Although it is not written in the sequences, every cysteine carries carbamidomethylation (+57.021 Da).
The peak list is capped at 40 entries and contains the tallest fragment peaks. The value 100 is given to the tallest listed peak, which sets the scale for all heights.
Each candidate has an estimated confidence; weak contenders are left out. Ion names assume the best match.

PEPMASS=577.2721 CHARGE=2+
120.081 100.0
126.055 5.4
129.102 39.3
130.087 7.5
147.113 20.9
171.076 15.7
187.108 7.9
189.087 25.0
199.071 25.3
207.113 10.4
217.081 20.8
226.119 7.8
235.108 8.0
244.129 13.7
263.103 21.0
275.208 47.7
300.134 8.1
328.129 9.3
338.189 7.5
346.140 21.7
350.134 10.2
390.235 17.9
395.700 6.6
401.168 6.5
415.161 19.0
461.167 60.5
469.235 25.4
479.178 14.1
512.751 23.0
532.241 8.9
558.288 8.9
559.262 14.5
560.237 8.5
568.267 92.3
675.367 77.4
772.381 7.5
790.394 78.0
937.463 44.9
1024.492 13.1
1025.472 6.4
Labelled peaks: 147.113 is y1+ +K; 275.208 is y2+ +K; 390.235 is y3+ +D; 675.367 is y6+ +VGE; 338.189 is y6++; 790.394 is y7+ +D; 395.700 is y7++; 937.463 is y8+ +F; 469.235 is y8++; 1024.492 is y9+ +S; 512.751 is y9++; 217.081 is b2+ +ES; 479.178 is b4+ +FD; 129.102 is y1-H2O+; 130.087 is y1-NH3+; 558.288 is y5-H2O+; 772.381 is y7-H2O+; 199.071 is b2-H2O+; 346.140 is b3-H2O+; 461.167 is b4-H2O+; 560.237 is b5-H2O+; 189.087 is a2+; 568.267 is parent-H2O++; 207.113 is int(SF-CO); 235.108 is int(SF); 244.129 is int(DK); 263.103 is int(FD); 350.134 is int(SFD); 401.168 is int(DVGE); 120.081 is imm(F)
Call: ESFDVGEDKK
Estimated confidence: very high
Alternatives: nothing close
Mass error: -0.2 ppm
Intensity explained: 89%
Bonds covered: 7 of 9
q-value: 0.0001
Measured neutral mass: 1152.530 Da
Order not shown by the fragments: V5-E7

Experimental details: The biological source of the sample is Scophthalmus maximus. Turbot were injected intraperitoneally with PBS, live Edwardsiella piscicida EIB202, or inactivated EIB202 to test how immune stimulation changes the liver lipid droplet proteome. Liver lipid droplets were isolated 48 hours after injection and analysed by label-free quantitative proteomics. The sample: material: liver lipid droplets; time: 48 hours post-injection; treatment: PBS injection (control). Proteolysis was carried out with trypsin. The fragmentation method was HCD, and the measurements were made on Q Exactive HF.